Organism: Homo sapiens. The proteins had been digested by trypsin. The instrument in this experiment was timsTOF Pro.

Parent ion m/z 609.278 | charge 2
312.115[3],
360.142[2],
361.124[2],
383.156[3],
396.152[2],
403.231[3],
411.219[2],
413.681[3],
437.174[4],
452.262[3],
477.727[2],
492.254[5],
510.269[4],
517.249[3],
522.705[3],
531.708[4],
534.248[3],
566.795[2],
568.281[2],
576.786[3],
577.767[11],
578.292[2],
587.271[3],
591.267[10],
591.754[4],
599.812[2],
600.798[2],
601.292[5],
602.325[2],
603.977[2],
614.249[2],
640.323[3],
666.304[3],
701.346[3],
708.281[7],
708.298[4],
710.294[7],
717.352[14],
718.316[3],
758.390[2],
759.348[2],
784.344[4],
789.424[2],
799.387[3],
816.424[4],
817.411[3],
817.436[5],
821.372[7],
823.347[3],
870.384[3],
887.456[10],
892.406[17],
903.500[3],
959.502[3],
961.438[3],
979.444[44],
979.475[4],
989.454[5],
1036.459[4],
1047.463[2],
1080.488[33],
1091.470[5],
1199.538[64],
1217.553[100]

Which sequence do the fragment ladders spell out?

With a charge of 2+, the precursor at m/z 609.278 amounts to 1216.541 Da as a neutral molecule.

y series, read from the C-terminus, starting from water plus a proton (19.018):
y? 534.248: +515.230 = an open gap
y? 708.298: +174.050 = C(+71.04)
y? 821.372: +113.074 = L/I
y? 892.406: +71.034 = A
y? 979.444: +87.038 = S
y? 1080.488: +101.044 = T
From the end of the y ladder to the whole peptide (MH+): 137.06 = H

Result: HTSALC(+71.04)<gap 515.230>, incomplete where a mass is shown. Each L may be isoleucine.

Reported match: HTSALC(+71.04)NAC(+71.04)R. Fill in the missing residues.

NAC(+71.04)R accounts for the 515.230 gap (calc. 515.227).
Whole peptide: calculated 1216.544 Da, measured 1216.541.

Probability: 99%
What each peak is:
b5-H2O 492.254
b5 510.269
y4 534.248
b6-H2O 666.304
y5 708.298
y6 821.372
y7 892.406
y8-H2O 961.438
y8 979.444
y9 1080.488
prec 1217.553
Probable second peptide in the scan: EEAAVDAQQQK, charge 2, m/z 608.79; its peaks: y3 403.231, y5 602.325, y6 717.352, y7 816.424, y8 887.456